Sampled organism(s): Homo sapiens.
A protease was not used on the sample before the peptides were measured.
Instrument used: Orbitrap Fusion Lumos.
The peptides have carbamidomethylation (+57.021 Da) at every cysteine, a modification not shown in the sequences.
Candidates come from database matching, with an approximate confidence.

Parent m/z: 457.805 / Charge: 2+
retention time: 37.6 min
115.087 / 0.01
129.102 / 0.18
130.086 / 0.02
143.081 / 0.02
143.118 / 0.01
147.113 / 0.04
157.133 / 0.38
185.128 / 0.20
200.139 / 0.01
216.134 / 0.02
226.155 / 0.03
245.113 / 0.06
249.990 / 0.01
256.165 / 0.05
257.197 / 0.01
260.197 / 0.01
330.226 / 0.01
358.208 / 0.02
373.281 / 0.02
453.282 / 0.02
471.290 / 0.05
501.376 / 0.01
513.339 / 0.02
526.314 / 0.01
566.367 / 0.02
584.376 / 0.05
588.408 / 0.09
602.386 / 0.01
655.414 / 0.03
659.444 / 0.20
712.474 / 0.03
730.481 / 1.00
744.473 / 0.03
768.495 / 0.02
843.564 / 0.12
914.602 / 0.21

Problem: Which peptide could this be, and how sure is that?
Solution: {"ALAASKLLK": "99%"}

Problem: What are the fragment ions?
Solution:
* 115.09 = internal AA-CO
* 129.10 = y1-H2O+
* 130.09 = y1-NH3+
* 143.08 = internal AA
* 147.11 = y1+
* 157.13 = a2+
* 185.13 = b2+
* 216.13 = internal SK
* 256.17 = b3+
* 260.20 = y2+
* 330.23 = y6++
* 358.21 = internal AASK
* 373.28 = y3+
* 501.38 = y4+
* 588.41 = y5+
* 655.41 = b7+
* 659.44 = y6+
* 712.47 = y7-H2O+
* 730.48 = y7+
* 768.50 = b8+
* 843.56 = y8+
* 914.60 = parent+

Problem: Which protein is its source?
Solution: Vacuolar protein sorting-associated protein 35 (VPS35, Q96QK1), residues 654 to 662.

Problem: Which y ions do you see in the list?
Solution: y1, y2, y3, y4, y5, y6, y7 and y8.

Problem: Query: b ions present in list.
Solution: b2, b3, b7 and b8.